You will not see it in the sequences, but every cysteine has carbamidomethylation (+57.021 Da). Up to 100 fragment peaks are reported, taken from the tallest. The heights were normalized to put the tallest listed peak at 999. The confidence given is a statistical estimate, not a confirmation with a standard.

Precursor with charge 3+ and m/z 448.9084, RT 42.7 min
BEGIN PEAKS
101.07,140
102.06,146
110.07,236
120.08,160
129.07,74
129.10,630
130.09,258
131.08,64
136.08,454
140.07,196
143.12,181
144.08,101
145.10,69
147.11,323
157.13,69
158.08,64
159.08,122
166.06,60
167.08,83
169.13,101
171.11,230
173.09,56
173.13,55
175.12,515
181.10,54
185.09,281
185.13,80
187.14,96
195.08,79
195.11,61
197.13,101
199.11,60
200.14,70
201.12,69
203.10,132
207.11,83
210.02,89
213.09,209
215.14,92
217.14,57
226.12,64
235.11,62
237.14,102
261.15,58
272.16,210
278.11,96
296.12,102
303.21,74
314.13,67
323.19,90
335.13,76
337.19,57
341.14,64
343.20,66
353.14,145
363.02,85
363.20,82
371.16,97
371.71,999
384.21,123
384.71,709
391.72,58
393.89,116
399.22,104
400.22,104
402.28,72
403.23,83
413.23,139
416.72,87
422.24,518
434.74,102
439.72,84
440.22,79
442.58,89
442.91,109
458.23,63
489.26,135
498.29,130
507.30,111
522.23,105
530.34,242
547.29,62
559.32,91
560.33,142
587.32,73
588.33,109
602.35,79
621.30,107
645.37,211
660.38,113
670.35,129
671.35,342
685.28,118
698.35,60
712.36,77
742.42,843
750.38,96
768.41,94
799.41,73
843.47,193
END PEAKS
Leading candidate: ETTGLTPDQVKR, 99%
Share of listed intensity explained: 34% | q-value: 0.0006 | Species: Mus musculus | Cleavage: one end was not made by the enzyme
Fragment ions: {"imm(Q)": 101.07, "a1": 102.06, "y1": 175.12, "a2": 203.10, "b2-H2O": 213.09, "y2": 303.21, "b3-H2O": 314.13, "y5²⁺": 323.19, "int PDQ": 341.14, "y6-NH3²⁺": 363.20, "b4-H2O": 371.16, "y6²⁺": 371.71, "y3": 402.28, "y7-H2O²⁺": 413.23, "y7²⁺": 422.24, "int PDQV": 440.22, "y9-H2O²⁺": 498.29, "y4": 530.34, "y5": 645.37, "y6": 742.42, "y7": 843.47}

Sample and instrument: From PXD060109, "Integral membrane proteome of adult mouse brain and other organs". Derived from Mus musculus. Cleaved with trypsin.